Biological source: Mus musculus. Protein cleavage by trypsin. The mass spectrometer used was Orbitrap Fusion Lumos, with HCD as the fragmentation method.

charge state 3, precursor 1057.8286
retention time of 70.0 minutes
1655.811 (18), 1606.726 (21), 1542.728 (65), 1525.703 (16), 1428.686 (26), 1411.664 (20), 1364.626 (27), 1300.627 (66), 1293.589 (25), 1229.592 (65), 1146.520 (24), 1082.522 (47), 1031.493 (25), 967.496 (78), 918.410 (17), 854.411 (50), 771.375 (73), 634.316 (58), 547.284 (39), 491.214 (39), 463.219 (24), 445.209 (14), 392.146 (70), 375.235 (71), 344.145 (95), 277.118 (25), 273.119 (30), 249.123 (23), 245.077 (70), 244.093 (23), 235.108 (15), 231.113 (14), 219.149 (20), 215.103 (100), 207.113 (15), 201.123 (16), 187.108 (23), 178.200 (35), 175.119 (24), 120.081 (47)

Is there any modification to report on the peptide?
Yes. Mods: oxidation on M21.

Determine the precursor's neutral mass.
Using (m/z − 1.00728) × 3, the mass is 3170.464 Da.

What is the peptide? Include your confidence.
VDEFVTGNLSFDQINQAFDLM[Oxidation]HSGDSIR
Probability correct: 99%

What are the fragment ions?
imm(F) at 120.081, y1 at 175.119, a2 at 187.108, internal VT at 201.123, internal SF-CO at 207.113, b2 at 215.103, internal SF at 235.108, internal DQ at 244.093, internal DE at 245.077, internal EF-CO at 249.123, internal TGN at 273.119, internal EF at 277.118, b3 at 344.145, y3 at 375.235, internal DEF at 392.146, a4 at 463.219, b4 at 491.214, y5 at 547.284, y6 at 634.316, y7 at 771.375, y8-CH4SO at 854.411, y8 at 918.410, y9-CH4SO at 967.496, y9 at 1031.493, y10-CH4SO at 1082.522, y10 at 1146.520, y11-CH4SO at 1229.592, y11 at 1293.589, y12-CH4SO at 1300.627, y12 at 1364.626, y13-CH4SO at 1428.686, y14-CH4SO at 1542.728, y14 at 1606.726, y15-CH4SO at 1655.811

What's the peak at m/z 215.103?
What appears at m/z 215.103 is b2, namely the first 2 residues (VD), charge 1+.